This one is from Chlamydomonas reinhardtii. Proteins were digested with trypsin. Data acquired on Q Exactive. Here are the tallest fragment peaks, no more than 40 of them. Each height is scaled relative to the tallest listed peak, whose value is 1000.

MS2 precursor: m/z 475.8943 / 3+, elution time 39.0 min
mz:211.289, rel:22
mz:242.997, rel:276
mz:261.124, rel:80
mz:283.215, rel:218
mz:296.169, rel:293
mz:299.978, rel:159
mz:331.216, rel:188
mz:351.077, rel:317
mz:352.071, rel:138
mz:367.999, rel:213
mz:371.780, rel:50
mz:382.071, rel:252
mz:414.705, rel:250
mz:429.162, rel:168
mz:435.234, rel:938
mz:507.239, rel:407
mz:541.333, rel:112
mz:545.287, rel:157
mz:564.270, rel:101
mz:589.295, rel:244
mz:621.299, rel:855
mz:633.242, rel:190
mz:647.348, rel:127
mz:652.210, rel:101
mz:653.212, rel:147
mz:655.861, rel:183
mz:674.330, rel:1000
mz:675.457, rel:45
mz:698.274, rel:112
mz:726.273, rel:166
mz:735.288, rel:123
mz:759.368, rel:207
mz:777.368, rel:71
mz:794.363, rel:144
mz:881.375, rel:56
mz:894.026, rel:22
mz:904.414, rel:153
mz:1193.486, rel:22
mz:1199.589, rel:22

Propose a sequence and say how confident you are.
KVMWEMGEPYR
How sure: almost certain, 99%

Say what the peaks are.
a3+ at 331.216, y3+ at 435.234, b4+ at 545.287, y4+ at 564.270, y5+ at 621.299, b5+ at 674.330, y7+ at 881.375

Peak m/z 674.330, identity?
m/z 674.330 is due to b5+, that is, the first 5 residues (KVMWE), charge 1+.

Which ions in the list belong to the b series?
b4 and b5.

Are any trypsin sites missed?
The missed-cleavage count is 1, with no cut after K1.